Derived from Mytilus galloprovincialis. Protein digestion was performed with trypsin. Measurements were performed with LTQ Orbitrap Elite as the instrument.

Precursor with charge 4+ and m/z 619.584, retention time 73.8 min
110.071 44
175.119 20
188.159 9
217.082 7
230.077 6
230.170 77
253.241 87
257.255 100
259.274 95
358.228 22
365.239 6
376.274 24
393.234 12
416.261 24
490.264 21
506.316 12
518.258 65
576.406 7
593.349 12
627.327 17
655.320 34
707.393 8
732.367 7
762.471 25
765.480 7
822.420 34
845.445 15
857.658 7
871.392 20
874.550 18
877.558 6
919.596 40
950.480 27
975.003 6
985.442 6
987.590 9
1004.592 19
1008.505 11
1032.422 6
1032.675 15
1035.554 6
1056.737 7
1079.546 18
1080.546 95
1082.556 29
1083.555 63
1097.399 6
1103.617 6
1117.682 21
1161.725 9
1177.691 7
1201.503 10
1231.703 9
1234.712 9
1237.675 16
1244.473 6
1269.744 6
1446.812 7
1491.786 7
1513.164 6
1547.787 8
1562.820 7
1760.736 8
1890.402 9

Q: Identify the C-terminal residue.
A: K = lysine.

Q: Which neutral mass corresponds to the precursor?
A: 2474.307 Da, i.e. (m/z − 1.00728) × 4.

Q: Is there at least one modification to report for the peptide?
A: Yes. Modification entry: a TMT 6/10/11-plex tag on the N-terminus, carbamidomethylation on C2, a TMT 6/10/11-plex tag on K14 and a TMT 6/10/11-plex tag on K15.

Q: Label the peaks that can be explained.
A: H immonium = 110.071; tag ion = 230.170; b1 = 358.228; y1 = 376.274; a2 = 490.264; b2 = 518.258; a3 = 627.327; b3 = 655.320; b5 = 871.392; y4 = 919.596; b6 = 985.442; y5 = 1032.675; y6 = 1161.725; b8 = 1201.503

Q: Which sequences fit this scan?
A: (tmt)-QC(cam)HTDNTDIEIGEK(tmt)K(tmt) (prob. 99%)

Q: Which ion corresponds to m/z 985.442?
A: The ion observed at m/z 985.442 is b6. It represents the first 6 residues (QCHTDN), charge 1+.

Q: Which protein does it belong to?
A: Nucleolin (MGAL_10B010794, A0A8B6CDF0), residues 232 to 246.